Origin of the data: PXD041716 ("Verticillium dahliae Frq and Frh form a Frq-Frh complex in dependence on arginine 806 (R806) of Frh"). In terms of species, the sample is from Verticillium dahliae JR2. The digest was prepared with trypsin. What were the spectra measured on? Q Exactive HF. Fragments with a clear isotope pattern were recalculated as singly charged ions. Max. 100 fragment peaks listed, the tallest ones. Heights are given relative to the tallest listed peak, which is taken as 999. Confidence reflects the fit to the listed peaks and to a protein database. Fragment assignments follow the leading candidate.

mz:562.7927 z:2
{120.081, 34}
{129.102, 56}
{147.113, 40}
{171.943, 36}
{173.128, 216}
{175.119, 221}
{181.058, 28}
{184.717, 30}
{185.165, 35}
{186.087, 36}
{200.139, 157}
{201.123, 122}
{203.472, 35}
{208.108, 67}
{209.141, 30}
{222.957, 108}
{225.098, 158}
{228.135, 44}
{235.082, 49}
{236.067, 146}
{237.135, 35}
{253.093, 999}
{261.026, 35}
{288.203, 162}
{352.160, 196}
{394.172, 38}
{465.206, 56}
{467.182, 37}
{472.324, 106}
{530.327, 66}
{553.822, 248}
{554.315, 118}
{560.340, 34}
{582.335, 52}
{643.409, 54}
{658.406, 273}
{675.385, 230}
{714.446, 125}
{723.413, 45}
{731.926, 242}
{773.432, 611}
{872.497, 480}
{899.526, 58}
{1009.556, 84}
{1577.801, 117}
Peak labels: 175.119: y1, 288.203: y2, 472.324: y4, 658.406: y5, 773.432: y6, 872.497: y7, 1009.556: y8, 253.093: b2, 352.160: b3, 235.082: b2-18, 225.098: a2, 209.141: int HV-28, 237.135: int HV
Likeliest peptide: DHVDWAIIR (confidence 0.90)
Chemical formula: C51H77N15O14; Matched intensity: 55%; Backbone bonds with an ion: 7 of 8; Observed mass: 1123.571 Da; Order not fixed by the main ion series: A6-I7